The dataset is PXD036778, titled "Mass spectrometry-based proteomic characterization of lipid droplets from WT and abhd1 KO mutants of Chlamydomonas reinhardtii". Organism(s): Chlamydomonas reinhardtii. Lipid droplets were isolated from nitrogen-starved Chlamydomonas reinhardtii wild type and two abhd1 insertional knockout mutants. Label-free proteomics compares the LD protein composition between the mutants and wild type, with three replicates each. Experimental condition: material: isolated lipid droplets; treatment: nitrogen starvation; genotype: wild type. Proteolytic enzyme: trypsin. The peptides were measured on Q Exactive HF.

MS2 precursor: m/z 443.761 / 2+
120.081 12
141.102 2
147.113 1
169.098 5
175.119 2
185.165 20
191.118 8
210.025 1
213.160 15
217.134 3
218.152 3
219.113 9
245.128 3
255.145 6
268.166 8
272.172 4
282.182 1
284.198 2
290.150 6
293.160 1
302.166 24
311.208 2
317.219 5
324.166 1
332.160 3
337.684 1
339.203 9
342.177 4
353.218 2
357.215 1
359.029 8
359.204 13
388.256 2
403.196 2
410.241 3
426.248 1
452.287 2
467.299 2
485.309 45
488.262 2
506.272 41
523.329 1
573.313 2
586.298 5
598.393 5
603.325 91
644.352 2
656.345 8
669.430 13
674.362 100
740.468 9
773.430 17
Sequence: LVAPFSPR - 99%
Modified residues: none | Share of listed intensity explained: 71% | Cleavages seen: 7 of 7 | Protein: EF-hand domain-containing protein (CHLRE_15g641250v5, A8JHJ4) | Protein positions: 83-90 | Species: Chlamydomonas reinhardtii | Residues the ladder does not order: none
Annotated peaks: 674.362 = y6, 603.325 = y5, 506.272 = y4, 302.166 = y5^2+, 185.165 = a2, 773.430 = y7, 213.160 = b2, 359.204 = y3, 120.081 = Imm-F, 268.166 = int. VAP, 255.145 = y2-17, 169.098 = int. AP, 586.298 = y5-17, 342.177 = y3-17, 272.172 = y2, 332.160 = int. PFS, 245.128 = y4-17^2+, 488.262 = y4-18, 403.196 = int. APFS, 141.102 = int. AP-28, 175.119 = y1, 284.198 = b3, 293.160 = y5-18^2+, 337.684 = y6^2+
Another precursor seems to contribute: FAAIPAVAK/2 at m/z 444.27, with 147.113 = y1, 218.152 = y2, 219.113 = b2, 290.150 = b3, 317.219 = y3, 388.256 = y4, 485.309 = y5, 598.393 = y6, 669.430 = y7, 740.468 = y8